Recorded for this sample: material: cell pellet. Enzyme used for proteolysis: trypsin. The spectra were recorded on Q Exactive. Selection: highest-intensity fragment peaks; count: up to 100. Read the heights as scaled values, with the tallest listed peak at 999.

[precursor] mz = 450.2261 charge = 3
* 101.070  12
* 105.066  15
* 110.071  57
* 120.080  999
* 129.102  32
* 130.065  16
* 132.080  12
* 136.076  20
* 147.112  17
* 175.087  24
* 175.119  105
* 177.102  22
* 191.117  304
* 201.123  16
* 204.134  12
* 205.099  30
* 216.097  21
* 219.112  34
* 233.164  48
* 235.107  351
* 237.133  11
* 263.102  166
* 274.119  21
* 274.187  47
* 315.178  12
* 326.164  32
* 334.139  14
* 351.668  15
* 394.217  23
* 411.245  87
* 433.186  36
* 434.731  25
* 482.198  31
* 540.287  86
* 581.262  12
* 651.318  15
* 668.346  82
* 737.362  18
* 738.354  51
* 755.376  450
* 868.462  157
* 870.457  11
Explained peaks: 120.080 (imm(F)), 755.376 (y6), 235.107 (internal-FD-CO), 191.117 (a2), 263.102 (internal-FD), 868.462 (y7), 175.119 (y1), 411.245 (y3), 540.287 (y4), 668.346 (y5), 110.071 (imm(H)), 738.354 (y6-NH3), 274.187 (y2), 219.112 (b2), 326.164 (y5-NH3^2), 482.198 (internal-SQEH), 434.731 (y7^2), 394.217 (y3-NH3), 216.097 (internal-SQ), 737.362 (y6-H2O), 201.123 (internal-LS), 651.318 (y5-NH3), 334.139 (b3), 101.070 (imm(Q)), 237.133 (internal-HV)
Peptide call: AFDFLSQEHVR
Est. probability: 99%
Precursor mass error: -0.5 ppm; Protein: Bifunctional NAD(P)H-hydrate repair enzyme (nnrD, A0AA87NMM3); Residues the ladder does not order: A1-F2